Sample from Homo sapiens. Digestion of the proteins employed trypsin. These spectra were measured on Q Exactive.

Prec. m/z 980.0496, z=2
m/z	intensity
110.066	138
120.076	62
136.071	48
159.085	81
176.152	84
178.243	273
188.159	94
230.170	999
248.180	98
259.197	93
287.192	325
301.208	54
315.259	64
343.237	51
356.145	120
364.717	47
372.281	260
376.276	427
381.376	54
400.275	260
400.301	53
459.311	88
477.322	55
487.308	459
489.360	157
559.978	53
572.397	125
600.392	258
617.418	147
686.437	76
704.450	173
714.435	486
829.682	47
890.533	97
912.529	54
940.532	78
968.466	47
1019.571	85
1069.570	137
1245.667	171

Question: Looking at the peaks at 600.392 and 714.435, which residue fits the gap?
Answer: The gap amounts to 114.043; the matching residue is asparagine (N) at residue mass 114.043.

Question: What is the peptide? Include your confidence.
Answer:
* (tmt)-GISLNPEQ(deam)WSQLK(tmt) (99%)

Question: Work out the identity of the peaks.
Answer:
| m/z | ion |
|---|---|
| 376.276 | y1 |
| 489.360 | y2 |
| 617.418 | y3 |
| 704.450 | y4 |
| 890.533 | y5 |
| 1019.571 | y6 |
| 1245.667 | y8 |
| 287.192 | b1 |
| 400.275 | b2 |
| 487.308 | b3 |
| 600.392 | b4 |
| 714.435 | b5 |
| 940.532 | b7 |
| 1069.570 | b8 |
| 686.437 | y4-H2O |
| 259.197 | a1 |
| 372.281 | a2 |
| 459.311 | a3 |
| 572.397 | a4 |
| 912.529 | a7 |
| 356.145 | internal-PEQ(deam) |
| 230.170 | tag ion |

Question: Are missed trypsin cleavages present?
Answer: No missed sites.

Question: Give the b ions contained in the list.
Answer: b1, b2, b3, b4, b5, b7 and b8.